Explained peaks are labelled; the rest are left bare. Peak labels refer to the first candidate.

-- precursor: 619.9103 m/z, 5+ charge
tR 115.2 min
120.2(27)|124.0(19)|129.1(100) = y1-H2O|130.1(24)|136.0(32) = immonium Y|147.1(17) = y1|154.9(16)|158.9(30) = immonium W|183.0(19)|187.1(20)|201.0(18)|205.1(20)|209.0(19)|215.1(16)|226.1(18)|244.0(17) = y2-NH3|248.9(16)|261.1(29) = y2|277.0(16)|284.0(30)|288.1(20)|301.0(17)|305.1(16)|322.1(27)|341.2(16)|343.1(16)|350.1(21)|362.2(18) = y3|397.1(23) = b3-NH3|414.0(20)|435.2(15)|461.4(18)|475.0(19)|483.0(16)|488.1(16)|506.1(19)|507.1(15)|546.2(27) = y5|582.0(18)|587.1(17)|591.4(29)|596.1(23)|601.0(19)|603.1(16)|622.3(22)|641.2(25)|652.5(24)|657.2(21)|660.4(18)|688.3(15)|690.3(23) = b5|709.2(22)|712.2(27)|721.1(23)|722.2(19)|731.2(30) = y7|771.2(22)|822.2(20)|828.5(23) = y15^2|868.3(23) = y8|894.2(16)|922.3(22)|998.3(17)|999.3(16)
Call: VKWYLFGM[Oxidation]GNEVDVHAAFFHGQALTNK - 0.99
Elemental formula: C144H207N37O38S | Monoisotopic mass: 3094.5123 Da | Share of listed intensity explained: 28% | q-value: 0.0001 | Observed mass: 3094.515 Da | Order not fixed by the main ion series: V1-L5, F6-V12, D13-F19, G21-Q22, A23-L24

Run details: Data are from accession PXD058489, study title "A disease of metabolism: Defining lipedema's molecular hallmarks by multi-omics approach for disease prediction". Species sampled: Homo sapiens. Sample details: run type: fraction series; material: subcutaneous adipose tissue; fraction: gel slice 1. Protease for the digest: trypsin. MS used: Orbitrap Fusion Lumos. Expect fragment mass errors of up to 0.5 m/z.